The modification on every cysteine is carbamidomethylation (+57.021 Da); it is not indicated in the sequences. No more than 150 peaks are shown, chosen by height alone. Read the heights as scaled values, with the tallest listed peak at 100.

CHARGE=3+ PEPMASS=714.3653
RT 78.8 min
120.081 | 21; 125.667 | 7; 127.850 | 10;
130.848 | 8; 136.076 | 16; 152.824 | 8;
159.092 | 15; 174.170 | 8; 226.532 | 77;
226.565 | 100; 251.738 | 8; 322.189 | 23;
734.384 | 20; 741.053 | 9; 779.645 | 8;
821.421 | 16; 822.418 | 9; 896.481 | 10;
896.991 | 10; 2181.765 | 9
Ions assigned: 120.08 immonium F, 136.08 immonium Y, 159.09 immonium W, 322.19 y2+, 734.38 y6+, 821.42 y7+, 822.42 y7+ isotope, 896.48 y16++
Candidate: WYAGRPLYAELSPVTDFR [weak, 60%]
Precursor neutral mass: 2140.074 Da

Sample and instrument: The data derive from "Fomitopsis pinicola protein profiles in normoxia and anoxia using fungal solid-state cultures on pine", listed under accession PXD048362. The specimen is from Fomitopsis pinicola. The proteins were cleaved with trypsin. Mass spectrometer used: Orbitrap Exploris 480.